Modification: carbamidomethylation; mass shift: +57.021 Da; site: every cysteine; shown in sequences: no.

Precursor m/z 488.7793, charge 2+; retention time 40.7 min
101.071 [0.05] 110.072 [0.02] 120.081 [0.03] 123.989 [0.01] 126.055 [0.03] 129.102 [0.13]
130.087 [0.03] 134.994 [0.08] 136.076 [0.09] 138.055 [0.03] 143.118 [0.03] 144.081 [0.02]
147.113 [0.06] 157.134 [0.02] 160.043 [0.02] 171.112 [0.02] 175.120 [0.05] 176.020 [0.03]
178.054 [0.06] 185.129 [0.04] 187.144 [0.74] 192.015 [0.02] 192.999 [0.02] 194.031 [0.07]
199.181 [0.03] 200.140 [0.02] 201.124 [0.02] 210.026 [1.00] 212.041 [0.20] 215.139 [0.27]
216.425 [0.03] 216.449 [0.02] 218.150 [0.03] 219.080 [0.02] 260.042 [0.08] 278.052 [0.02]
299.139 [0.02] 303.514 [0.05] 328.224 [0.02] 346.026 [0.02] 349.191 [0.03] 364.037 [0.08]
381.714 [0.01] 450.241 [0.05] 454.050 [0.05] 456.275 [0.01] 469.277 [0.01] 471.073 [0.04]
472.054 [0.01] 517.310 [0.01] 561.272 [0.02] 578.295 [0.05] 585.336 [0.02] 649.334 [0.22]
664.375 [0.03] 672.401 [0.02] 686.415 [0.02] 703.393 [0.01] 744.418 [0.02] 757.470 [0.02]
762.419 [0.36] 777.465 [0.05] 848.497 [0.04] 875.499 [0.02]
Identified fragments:
ion	m/z
y1 +K	147.113
y2 +A	218.150
y3 +M	349.191
y4 +T	450.241
y5 +Q	578.295
y6 +A	649.334
y7 +L	762.419
y7++	381.714
y8 +L	875.499
b2 +TL	215.139
b3 +L	328.224
y1-H2O	129.102
y1-NH3	130.087
y2-H2O	200.140
y2-NH3	201.124
y5-NH3	561.272
a2	187.144
internal-LA-CO	157.134
internal-LA	185.129
imm Q	101.071
Best candidate: TLLAQTMAK, 99%
Formula: C42H77N11O13S | Mass error: +1.8 ppm | Matched intensity: 46% | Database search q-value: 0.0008 | Precursor neutral mass: 975.544 Da

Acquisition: Taxonomy: Cohnella sp. Sample details: strain: 56 VKM B-36720; genome: JAZDQE000000000; material: culture supernatant (secretome); extract: in-gel tryptic digest. The protease here was trypsin. Setup: Q Exactive HF, HCD.